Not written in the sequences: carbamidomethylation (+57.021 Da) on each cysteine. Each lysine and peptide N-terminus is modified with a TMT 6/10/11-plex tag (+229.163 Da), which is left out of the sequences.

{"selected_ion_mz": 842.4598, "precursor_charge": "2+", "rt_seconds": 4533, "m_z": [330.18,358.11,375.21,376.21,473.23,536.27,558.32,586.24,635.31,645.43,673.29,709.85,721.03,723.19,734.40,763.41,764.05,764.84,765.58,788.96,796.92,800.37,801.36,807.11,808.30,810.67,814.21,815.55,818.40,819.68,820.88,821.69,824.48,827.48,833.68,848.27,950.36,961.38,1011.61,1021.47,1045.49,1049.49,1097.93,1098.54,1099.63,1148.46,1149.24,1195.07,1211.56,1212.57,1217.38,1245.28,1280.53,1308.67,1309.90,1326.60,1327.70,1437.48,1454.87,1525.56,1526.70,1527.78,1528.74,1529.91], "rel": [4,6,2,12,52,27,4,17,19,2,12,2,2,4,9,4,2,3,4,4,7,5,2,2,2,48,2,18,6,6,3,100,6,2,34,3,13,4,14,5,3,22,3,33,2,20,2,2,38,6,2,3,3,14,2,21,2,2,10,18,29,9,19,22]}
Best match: QDISYNVVCK (99%)
PTMs: only the fixed ones; Calculated mass: 1682.9067 Da; Precursor error: -1.0 ppm; Share of listed intensity explained: 51%; Bonds covered: 8 of 9; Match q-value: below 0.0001; Protein's organism: Mus musculus
Assignments:
| m/z | ion |
|---|---|
| 330.18 | a1 |
| 376.21 | y1 |
| 473.23 | b2 |
| 536.27 | y2 |
| 558.32 | a3 |
| 586.24 | b3 |
| 635.31 | y3 |
| 645.43 | a4 |
| 673.29 | b4 |
| 734.40 | y4 |
| 818.40 | b5-H2O |
| 833.68 | precursor-H2O++ |
| 950.36 | b6 |
| 1011.61 | y6 |
| 1021.47 | a7 |
| 1049.49 | b7 |
| 1098.54 | y7 |
| 1099.63 | y7 M+1 |
| 1148.46 | b8 |
| 1211.56 | y8 |
| 1212.57 | y8 M+1 |
| 1280.53 | a9 |
| 1308.67 | b9 or y9-H2O |
| 1326.60 | y9 |
| 1327.70 | y9 M+1 |

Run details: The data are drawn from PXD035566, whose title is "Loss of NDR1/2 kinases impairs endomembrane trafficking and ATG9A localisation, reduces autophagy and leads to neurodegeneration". The specimen is from Mus musculus. Sample conditions: strain: C57BL/6J background; material: hippocampus; time: postnatal day 20; extract: total proteome (phospho-enrichment flow-through), high-pH reversed-phase fraction; tmt mix: 5 control and 5 Ndr1/2 double knockout hippocampi; fraction: high-pH fraction 4. Digestion protease: trypsin. Data were collected with CID fragmentation on Orbitrap Eclipse. MS2 resolution: low (0.5 m/z tolerance).